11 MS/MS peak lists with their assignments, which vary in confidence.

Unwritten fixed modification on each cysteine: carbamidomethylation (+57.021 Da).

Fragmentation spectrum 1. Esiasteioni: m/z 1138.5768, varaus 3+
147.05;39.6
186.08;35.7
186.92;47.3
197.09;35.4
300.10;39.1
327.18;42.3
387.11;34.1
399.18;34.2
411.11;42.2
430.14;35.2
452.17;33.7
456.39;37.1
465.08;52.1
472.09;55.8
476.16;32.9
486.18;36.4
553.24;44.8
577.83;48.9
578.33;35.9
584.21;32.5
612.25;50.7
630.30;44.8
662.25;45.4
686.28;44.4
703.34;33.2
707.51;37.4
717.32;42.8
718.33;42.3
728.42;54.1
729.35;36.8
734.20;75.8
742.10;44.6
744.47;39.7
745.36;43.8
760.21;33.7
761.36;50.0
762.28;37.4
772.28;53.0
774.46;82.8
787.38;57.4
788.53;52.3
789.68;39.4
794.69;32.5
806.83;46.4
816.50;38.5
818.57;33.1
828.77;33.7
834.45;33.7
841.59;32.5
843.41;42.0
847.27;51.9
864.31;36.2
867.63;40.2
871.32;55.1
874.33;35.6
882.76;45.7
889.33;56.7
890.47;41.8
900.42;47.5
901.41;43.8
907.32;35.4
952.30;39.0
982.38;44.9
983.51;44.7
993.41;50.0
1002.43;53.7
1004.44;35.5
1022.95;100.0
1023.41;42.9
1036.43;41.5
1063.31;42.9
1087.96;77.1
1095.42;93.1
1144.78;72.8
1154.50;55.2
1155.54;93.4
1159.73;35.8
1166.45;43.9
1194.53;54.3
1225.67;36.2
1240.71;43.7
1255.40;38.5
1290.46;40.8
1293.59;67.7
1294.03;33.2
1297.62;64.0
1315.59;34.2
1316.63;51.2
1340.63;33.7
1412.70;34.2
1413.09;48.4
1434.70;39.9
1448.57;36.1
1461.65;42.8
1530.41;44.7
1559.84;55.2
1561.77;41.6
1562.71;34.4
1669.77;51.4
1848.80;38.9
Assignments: no assignments
Best candidate: not identified

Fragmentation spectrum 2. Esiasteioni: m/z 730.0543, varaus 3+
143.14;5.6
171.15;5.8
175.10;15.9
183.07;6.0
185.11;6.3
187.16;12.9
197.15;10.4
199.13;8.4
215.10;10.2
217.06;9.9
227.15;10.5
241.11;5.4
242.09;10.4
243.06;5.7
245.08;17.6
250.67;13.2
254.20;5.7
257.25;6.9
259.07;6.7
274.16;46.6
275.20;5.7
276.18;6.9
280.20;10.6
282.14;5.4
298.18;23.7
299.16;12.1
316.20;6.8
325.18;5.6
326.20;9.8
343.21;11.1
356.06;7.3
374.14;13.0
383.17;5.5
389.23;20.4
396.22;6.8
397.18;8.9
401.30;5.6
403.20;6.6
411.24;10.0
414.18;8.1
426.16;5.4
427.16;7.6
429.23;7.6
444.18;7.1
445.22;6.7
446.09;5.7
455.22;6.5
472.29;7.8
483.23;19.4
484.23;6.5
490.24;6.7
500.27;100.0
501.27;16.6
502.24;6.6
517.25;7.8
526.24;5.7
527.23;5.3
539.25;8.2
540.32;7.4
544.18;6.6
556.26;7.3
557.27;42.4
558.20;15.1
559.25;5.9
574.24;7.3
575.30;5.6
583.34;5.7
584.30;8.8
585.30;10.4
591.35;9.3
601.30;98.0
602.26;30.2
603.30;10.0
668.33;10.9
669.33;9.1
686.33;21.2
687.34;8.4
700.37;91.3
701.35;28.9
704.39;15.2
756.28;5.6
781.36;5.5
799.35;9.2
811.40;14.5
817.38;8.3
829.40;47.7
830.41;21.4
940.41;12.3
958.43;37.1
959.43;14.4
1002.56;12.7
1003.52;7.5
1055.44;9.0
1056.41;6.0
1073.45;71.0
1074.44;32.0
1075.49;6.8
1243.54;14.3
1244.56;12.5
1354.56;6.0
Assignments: no assignments
Best candidate: unassigned

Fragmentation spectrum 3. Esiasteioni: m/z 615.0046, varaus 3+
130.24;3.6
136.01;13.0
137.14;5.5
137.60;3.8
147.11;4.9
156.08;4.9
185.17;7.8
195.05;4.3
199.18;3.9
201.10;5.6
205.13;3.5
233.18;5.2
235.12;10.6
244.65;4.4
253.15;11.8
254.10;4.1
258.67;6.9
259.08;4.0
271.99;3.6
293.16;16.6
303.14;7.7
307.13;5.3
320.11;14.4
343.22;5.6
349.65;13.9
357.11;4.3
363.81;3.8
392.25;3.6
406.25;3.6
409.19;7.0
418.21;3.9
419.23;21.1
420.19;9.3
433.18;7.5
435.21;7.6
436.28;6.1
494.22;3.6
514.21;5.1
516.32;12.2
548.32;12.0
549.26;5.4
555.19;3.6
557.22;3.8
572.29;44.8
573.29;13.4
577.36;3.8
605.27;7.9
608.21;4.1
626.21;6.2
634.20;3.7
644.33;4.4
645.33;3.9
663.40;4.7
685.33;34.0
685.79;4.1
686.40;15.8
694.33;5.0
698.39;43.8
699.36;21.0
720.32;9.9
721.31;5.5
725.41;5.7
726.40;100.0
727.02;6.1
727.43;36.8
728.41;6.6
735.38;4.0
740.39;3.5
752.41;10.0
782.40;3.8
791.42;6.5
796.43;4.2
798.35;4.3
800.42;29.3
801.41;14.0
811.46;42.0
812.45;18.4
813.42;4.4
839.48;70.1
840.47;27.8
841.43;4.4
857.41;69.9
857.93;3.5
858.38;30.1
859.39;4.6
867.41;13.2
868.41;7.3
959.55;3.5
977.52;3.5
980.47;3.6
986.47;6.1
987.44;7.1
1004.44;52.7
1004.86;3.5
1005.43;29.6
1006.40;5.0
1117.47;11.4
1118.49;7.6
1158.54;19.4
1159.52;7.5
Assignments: no assignments
Best candidate: no peptide assigned

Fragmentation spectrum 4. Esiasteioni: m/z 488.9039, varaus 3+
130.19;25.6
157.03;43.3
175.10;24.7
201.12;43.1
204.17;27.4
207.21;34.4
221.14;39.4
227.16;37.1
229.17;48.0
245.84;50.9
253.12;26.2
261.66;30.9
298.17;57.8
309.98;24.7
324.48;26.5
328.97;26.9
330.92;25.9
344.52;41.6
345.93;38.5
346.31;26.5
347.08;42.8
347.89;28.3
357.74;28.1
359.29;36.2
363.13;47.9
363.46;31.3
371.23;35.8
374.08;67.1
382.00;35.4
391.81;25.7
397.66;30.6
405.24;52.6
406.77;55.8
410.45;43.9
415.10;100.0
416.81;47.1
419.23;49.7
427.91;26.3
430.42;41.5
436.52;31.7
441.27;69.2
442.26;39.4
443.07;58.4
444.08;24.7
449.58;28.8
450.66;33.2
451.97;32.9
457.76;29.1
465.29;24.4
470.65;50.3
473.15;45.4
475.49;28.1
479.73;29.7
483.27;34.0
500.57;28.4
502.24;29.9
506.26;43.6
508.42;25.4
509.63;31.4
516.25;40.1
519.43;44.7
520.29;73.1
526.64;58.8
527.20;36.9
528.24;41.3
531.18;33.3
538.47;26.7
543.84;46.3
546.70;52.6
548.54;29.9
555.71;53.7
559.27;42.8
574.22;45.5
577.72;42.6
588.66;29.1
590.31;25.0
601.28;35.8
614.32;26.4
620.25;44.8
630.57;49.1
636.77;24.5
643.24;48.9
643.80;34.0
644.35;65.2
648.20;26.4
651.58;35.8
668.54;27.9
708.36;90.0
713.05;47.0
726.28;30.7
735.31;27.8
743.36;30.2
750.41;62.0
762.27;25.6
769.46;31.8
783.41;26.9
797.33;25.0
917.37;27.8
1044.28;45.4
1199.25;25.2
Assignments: no assignments
Best candidate: unknown

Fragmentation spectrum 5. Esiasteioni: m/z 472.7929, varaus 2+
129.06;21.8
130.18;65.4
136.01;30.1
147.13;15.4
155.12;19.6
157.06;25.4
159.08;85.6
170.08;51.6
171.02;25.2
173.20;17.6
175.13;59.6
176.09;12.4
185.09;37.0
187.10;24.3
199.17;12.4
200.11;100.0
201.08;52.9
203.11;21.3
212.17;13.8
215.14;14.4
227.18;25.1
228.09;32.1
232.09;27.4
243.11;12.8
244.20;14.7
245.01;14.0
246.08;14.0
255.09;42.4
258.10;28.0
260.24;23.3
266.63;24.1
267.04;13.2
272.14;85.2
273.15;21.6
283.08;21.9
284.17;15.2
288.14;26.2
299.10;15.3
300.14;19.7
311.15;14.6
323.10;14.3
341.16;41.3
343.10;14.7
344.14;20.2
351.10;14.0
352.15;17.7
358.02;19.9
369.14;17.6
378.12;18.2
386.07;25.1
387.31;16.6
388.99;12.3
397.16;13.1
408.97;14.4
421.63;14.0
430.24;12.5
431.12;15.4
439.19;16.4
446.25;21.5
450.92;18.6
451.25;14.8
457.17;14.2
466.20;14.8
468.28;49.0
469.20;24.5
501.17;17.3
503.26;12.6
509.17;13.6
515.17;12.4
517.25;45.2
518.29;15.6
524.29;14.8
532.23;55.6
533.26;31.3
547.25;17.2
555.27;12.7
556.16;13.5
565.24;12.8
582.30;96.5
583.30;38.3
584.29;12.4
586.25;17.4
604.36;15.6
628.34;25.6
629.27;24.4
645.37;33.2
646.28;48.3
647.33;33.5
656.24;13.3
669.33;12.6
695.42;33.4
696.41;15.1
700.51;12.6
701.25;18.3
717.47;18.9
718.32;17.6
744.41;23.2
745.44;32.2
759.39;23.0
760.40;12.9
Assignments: 200.11 (a2); 341.16 (b3); 228.09 (b2); 533.26 (y5); 129.06 (y1-H2O); 446.25 (y4); 717.47 (y7); 586.25 (b6); 604.36 (y6); 147.13 (y1); 323.10 (b3-H2O)
Best candidate: NILASSIVK
Probability: 0.75

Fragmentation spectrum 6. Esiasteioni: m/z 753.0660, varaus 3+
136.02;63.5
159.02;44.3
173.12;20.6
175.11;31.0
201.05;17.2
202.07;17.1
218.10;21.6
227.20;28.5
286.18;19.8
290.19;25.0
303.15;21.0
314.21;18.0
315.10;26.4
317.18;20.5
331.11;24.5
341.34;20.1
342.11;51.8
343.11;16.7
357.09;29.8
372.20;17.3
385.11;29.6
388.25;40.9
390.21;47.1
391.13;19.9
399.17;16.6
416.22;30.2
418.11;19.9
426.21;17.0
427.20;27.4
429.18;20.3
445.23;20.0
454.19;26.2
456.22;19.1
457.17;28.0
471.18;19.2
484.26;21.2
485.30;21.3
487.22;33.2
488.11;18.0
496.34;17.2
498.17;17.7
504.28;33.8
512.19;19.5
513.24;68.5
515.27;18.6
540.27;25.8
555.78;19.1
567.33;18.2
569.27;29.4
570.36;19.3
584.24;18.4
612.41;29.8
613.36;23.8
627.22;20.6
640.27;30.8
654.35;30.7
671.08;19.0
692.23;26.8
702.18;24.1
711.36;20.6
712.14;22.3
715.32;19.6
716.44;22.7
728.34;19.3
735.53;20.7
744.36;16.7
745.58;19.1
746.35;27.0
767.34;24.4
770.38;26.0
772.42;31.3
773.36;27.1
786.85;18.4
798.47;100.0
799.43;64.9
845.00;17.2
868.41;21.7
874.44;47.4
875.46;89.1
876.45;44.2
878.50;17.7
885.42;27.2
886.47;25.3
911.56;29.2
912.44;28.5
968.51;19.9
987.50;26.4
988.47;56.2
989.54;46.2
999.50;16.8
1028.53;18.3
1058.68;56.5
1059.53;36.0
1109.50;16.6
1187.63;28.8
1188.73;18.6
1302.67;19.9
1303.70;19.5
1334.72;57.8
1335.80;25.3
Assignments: 798.47 (y7); 513.24 (y4); 799.43 (y7 M+1); 136.02 (immonium Y); 1334.72 (y11); 1058.68 (y9); 874.44 (y15^2); 159.02 (b2); 1059.53 (y9 M+1); 175.11 (y1); 416.22 (y3); 612.41 (y5); 911.56 (y8); 1187.63 (y10); 1335.80 (y11 M+1); 303.15 (y2); 711.36 (y6); 968.51 (y17^2); 286.18 (y2-NH3); 456.22 (y8^2); 1188.73 (y10 M+1)
Best candidate: SAYSTNDALFEFLSVVPIKR
Probability: 0.99

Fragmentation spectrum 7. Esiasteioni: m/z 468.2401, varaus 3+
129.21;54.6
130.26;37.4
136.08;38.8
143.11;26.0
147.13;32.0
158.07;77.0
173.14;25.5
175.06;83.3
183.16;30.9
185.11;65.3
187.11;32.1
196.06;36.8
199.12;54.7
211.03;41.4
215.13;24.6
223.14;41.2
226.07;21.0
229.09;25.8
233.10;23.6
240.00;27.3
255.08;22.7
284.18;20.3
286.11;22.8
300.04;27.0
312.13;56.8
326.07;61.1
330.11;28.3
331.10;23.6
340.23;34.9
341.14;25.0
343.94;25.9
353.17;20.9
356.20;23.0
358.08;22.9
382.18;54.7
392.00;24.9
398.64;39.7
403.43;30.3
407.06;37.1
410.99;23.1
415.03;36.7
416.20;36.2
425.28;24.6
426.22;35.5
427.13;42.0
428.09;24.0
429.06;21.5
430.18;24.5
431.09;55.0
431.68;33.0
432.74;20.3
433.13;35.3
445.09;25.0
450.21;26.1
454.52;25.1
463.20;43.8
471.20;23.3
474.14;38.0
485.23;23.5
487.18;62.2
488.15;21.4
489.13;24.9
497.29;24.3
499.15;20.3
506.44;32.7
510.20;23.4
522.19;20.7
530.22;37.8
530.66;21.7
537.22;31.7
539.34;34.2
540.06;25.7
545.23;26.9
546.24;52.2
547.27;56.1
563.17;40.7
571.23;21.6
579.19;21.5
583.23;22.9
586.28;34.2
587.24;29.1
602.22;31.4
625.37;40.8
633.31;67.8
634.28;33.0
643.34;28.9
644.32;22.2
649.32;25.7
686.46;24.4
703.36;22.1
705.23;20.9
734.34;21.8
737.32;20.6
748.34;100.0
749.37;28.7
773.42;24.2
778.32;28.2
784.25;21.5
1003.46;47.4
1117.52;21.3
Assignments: 748.34 (y7); 633.31 (y6); 185.11 (a2); 326.07 (b3); 431.09 (y8^2); 546.24 (y5); 539.34 (y10^2); 634.28 (y6 M+1); 147.13 (y1); 749.37 (y7 M+1); 229.09 (y2-NH3); 489.13 (y4); 430.18 (y12^3); 471.20 (y4-H2O); 356.20 (y3-H2O); 579.19 (b11^2)
Best candidate: DPLESIDSGDKVK
Probability: 0.95

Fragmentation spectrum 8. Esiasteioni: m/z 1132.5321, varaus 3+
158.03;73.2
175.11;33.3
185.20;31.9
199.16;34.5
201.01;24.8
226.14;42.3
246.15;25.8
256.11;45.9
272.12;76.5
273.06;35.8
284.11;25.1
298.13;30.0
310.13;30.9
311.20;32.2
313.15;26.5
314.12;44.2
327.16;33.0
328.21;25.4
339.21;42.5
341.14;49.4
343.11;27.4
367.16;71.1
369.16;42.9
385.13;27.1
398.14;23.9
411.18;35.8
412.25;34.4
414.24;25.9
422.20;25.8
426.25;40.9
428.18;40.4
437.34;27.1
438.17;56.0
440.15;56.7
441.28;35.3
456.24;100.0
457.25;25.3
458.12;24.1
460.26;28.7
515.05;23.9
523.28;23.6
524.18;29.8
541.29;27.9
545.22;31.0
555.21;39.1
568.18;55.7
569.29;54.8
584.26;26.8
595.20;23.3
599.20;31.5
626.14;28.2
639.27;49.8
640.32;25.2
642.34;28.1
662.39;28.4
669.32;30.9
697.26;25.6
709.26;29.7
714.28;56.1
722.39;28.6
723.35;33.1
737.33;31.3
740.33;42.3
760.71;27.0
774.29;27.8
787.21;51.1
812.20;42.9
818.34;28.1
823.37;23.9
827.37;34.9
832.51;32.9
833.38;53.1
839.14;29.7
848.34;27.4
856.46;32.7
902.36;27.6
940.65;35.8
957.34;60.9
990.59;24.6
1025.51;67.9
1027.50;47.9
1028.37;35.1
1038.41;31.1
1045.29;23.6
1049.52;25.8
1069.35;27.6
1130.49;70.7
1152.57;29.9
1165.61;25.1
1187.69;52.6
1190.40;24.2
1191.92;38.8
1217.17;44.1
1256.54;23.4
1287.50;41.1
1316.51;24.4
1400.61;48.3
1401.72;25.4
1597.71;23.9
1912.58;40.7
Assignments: no assignments
Best candidate: unidentified

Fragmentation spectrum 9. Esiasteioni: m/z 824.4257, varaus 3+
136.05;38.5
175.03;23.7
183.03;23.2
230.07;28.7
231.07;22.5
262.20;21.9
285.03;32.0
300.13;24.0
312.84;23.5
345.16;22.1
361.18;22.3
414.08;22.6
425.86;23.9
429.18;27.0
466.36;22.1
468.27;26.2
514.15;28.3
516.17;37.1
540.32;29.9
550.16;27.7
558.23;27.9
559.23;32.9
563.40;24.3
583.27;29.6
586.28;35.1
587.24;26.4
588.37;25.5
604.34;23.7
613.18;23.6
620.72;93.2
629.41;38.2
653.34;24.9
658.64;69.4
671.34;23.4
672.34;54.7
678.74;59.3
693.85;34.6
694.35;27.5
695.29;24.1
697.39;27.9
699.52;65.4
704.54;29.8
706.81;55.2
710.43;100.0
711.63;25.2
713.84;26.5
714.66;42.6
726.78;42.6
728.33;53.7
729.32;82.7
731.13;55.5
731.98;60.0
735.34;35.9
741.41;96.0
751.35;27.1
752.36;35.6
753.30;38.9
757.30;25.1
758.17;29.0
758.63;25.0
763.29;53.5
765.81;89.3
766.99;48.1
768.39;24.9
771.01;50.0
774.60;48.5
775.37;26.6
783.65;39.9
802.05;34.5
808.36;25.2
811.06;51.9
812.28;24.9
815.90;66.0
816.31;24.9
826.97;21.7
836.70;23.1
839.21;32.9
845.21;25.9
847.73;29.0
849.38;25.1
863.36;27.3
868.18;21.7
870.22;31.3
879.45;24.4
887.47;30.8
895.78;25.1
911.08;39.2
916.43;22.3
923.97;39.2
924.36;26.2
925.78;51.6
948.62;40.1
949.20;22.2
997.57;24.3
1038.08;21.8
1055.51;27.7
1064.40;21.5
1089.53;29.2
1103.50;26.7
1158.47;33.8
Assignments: no assignments
Best candidate: no reliable match

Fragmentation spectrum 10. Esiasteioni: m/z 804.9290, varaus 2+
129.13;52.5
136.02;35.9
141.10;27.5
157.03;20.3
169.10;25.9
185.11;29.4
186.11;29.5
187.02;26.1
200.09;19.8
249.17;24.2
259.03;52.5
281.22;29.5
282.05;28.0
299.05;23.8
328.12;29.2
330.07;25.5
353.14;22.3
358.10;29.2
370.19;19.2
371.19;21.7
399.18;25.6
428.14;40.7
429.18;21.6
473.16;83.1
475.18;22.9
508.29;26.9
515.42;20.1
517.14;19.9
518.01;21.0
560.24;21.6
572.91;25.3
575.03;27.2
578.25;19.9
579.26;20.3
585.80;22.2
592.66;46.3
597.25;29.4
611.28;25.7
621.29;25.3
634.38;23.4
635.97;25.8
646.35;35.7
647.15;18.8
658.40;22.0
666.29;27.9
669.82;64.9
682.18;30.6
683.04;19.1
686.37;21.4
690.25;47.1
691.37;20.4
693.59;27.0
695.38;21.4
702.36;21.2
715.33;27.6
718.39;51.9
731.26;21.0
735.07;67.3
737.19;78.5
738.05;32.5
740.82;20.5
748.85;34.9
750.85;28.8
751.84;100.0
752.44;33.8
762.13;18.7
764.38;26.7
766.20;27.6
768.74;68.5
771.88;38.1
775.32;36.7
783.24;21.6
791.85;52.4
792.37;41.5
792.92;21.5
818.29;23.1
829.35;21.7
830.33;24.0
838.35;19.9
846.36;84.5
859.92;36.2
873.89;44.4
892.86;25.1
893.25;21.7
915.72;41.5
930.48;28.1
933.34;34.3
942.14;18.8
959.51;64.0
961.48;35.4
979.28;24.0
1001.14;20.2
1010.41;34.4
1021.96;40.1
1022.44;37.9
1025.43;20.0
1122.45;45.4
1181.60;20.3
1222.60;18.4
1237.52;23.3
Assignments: 751.84 (y6); 1021.96 (b9)
Best candidate: GKIEESVDYLSQIK
Probability: 0.65

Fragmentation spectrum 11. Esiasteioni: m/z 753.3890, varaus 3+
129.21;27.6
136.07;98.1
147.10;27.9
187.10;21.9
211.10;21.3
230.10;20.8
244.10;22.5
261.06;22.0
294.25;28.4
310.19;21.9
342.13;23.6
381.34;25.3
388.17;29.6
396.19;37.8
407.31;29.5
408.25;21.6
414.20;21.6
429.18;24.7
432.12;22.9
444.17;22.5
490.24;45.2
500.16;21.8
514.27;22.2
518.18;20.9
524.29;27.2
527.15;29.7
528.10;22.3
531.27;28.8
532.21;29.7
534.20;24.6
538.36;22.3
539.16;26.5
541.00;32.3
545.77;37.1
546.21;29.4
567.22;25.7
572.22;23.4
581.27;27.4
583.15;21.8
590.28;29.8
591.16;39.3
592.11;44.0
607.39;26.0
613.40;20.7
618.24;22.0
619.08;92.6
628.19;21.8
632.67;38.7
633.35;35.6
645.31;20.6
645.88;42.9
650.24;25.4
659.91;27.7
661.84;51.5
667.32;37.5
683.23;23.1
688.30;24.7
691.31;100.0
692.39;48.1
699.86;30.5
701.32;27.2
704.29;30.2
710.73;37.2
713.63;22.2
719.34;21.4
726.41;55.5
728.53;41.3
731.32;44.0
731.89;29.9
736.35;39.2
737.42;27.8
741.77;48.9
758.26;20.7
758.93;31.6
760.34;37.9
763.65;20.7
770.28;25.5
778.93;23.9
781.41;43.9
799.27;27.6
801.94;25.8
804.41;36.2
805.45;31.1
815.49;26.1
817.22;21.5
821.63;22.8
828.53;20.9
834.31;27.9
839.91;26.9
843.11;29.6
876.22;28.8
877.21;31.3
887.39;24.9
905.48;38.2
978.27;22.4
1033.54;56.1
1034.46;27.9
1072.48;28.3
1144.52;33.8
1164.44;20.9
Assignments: no assignments
Best candidate: no reliable match

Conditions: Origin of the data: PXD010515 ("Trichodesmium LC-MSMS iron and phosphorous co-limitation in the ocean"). Sampled organism(s): Trichodesmium erythraeum IMS101. Sample conditions: strain: IMS101. The proteins underwent trypsin digestion. The mass spectrometer used for acquisition was Orbitrap Fusion. Fragments were measured at unit resolution, so match them within 0.5 m/z.